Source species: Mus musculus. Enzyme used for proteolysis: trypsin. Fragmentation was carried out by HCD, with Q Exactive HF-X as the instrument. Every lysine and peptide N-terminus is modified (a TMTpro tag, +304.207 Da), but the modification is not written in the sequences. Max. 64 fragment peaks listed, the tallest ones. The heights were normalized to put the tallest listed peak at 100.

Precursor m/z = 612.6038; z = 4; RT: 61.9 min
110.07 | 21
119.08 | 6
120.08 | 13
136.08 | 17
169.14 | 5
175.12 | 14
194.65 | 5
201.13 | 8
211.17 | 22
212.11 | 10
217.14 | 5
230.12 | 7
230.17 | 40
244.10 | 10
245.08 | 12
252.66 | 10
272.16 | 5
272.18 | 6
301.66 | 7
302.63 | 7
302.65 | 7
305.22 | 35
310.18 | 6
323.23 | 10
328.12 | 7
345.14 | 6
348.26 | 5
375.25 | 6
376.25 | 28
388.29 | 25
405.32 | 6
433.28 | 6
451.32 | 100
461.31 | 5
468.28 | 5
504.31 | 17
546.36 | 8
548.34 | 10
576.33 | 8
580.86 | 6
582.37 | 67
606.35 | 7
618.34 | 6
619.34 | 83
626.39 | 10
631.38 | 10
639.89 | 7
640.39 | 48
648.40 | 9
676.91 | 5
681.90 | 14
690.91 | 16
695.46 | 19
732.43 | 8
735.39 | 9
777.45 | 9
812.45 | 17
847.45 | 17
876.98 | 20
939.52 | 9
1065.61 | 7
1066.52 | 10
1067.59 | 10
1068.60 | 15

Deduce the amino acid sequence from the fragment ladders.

The uncharged mass of the precursor at m/z 612.6038 (4+) is 2446.386 Da.

The y series is read from the C-terminus and starts from water plus a proton (19.018):
y1 451.32: +432.30 = K(+304.21)
y2 582.37: +131.05 = M
y3 695.46: +113.09 = L/I
y5 939.52: +244.06 = tentatively D + E, order unknown
y6 1067.59: +128.07 = Q
The whole peptide (MH+) lies 1379.80 above the last y ion, matching a gap of unknown composition

b ladder from the N-terminus, baseline proton = 1.007:
b1 376.25: +375.24 = A with the terminal +304.21
b2 504.31: +128.06 = Q
b3 619.34: +115.03 = D
b4 732.43: +113.09 = L/I
b5 847.45: +115.02 = D

From b 847.45, y 1067.59 and the neutral mass: 533.36 = tentatively K(+304.21) + T, order unknown

From these steps alone: AQDLD(533.36 Da)Q(244.06 Da)LMK. Each L may be isoleucine.

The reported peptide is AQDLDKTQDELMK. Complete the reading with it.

533.36: K(+304.21)T, 533.350 by calculation
244.06: DE, 244.070 by calculation
Its calculated mass is 2446.356 Da, and the precursor gives 2446.386.

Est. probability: 99%
Ion assignments: 451.32 y1 | 582.37 y2 | 695.46 y3 | 939.52 y5 | 1067.59 y6 | 376.25 b1 | 504.31 b2 | 619.34 b3 | 732.43 b4 | 847.45 b5 | 640.39 b6^2+ | 690.91 b7^2+ | 812.45 b9^2+ | 876.98 b10^2+ | 631.38 b6-18^2+ | 681.90 b7-18^2+ | 348.26 a1 | 212.11 TQ-18 internal | 230.12 TQ internal | 244.10 QD internal | 245.08 DE internal | 345.14 TQD internal | 548.34 DK internal | 777.45 DKTQ internal | 305.22 tag ion